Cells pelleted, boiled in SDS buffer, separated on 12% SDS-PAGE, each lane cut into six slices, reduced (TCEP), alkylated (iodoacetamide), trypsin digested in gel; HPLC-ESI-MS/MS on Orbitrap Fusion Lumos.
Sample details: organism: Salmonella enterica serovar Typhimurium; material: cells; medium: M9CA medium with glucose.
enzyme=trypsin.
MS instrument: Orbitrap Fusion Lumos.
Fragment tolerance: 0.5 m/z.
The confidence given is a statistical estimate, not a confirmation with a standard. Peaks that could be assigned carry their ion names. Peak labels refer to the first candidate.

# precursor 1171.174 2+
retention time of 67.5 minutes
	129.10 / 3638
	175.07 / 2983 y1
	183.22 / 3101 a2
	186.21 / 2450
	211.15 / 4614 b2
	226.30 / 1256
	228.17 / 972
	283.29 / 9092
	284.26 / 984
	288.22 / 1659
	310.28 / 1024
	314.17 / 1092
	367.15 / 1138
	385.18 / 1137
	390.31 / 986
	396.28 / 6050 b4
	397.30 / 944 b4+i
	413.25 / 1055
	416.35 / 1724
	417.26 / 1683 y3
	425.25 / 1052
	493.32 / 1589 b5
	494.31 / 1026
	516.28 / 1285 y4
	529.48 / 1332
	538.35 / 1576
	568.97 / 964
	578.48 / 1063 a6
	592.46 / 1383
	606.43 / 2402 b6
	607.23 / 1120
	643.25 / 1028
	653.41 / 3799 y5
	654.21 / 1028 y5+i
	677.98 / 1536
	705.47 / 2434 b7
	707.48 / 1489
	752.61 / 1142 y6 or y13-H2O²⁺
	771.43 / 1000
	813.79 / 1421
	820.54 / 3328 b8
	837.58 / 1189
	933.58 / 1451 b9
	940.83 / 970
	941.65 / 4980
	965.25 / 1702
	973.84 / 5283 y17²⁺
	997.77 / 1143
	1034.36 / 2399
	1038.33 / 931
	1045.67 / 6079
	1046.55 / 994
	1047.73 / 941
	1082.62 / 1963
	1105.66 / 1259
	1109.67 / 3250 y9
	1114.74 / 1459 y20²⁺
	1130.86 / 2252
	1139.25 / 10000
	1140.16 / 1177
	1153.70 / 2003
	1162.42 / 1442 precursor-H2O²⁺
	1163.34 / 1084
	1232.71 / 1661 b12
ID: LPGKPLVDINGKPM[Oxidation]IVHVLER (confident, 99%)
Molecular formula: C106H181N29O28S | Bonds covered: 13 of 20 | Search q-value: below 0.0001